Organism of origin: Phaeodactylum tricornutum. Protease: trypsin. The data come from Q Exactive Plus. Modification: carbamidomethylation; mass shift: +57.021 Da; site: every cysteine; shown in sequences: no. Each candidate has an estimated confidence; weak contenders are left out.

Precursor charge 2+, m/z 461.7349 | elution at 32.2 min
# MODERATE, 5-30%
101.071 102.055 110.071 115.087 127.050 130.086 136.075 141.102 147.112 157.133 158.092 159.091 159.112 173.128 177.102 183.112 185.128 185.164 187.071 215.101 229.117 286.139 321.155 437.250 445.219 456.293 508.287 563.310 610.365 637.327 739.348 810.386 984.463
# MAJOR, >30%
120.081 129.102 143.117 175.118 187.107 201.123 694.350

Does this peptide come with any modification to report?
No modification to report.

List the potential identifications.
{"DLGEAVYR": "very strong, 99%"}

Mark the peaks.
  175.118 y1
  437.250 y3
  508.287 y4
  637.327 y5
  694.350 y6
  229.117 b2
  286.139 b3
  158.092 y1-NH3
  321.155 y2-NH3
  201.123 a2
  187.071 int. GE
  102.055 imm E
  136.075 imm Y

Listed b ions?
b2 and b3.

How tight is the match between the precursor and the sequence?
m/z calculated: 461.7351. Resulting error: -0.4 ppm.

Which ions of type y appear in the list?
y1, y3, y4, y5 and y6.